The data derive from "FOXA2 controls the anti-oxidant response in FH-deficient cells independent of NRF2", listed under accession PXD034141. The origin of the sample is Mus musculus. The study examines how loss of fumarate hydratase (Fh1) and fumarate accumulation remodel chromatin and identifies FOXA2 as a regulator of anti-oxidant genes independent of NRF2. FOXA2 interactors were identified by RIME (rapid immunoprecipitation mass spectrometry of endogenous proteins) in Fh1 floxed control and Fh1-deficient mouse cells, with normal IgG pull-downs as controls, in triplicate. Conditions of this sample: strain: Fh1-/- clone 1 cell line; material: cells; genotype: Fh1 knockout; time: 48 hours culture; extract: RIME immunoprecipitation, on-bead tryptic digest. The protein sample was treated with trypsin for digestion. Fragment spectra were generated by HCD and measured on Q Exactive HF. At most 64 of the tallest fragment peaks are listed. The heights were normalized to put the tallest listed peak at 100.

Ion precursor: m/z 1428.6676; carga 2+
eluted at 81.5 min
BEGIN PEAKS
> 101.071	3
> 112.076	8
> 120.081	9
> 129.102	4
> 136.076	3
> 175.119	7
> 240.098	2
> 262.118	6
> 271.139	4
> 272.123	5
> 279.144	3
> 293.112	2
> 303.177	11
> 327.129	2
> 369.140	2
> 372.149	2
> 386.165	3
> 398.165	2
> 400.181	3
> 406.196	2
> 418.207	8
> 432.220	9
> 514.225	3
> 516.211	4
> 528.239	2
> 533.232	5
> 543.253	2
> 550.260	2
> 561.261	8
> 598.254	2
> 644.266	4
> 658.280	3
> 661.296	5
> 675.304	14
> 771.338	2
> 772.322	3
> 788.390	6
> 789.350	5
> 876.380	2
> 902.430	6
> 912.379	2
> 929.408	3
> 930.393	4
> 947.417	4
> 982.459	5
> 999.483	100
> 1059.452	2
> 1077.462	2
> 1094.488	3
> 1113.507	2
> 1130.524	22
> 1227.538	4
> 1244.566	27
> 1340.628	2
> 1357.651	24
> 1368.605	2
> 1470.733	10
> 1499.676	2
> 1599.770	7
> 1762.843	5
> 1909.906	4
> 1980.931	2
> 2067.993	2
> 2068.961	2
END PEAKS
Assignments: [(175.119, "y1 +R"), (303.177, "y2 +Q"), (432.220, "y3 +E"), (561.261, "y4 +E"), (675.304, "y5 +N"), (788.390, "y6 +L"), (902.430, "y7 +N"), (999.483, "y8 +P"), (1130.524, "y9 +M"), (1244.566, "y10 +N"), (1357.651, "y11 +L"), (1470.733, "y12 +I"), (1599.770, "y13 +E"), (1762.843, "y14 +Y"), (1909.906, "y15 +F"), (1980.931, "y16 +A"), (262.118, "b2 +FN"), (418.207, "b3 +K(fo)"), (533.232, "b4 +D"), (661.296, "b5 +Q"), (789.350, "b6 +Q"), (876.380, "b7 +S"), (947.417, "b8 +A"), (1094.488, "b9 +F"), (1499.676, "b12 +YEI"), (543.253, "y4-H2O"), (658.280, "y5-NH3"), (982.459, "y8-NH3"), (1113.507, "y9-NH3"), (1227.538, "y10-NH3"), (1340.628, "y11-NH3"), (516.211, "b4-NH3"), (644.266, "b5-NH3"), (771.338, "b6-H2O"), (772.322, "b6-NH3"), (929.408, "b8-H2O"), (930.393, "b8-NH3"), (1077.462, "b9-NH3"), (271.139, "internal NK(fo)"), (272.123, "internal K(fo)D"), (293.112, "internal YE"), (372.149, "internal DQQ"), (386.165, "internal NK(fo)D"), (400.181, "internal K(fo)DQ"), (406.196, "internal YEI"), (514.225, "internal NK(fo)DQ"), (528.239, "internal K(fo)DQQ"), (101.071, "imm Q"), (120.081, "imm F"), (136.076, "imm Y")]
Assignment: FNK(fo)DQQSAFYEILNMPNLNEEQR
Match probability: 0.85
Alternatives: other, 0.15
Molecular formula: C124H186N34O42S; Share of listed intensity explained: 91%; Bonds covered: 21 of 22; Protein match: Immunoglobulin G-binding protein A (spa, P38507); Protein's organism: Staphylococcus aureus; Neutral mass: 2855.321 Da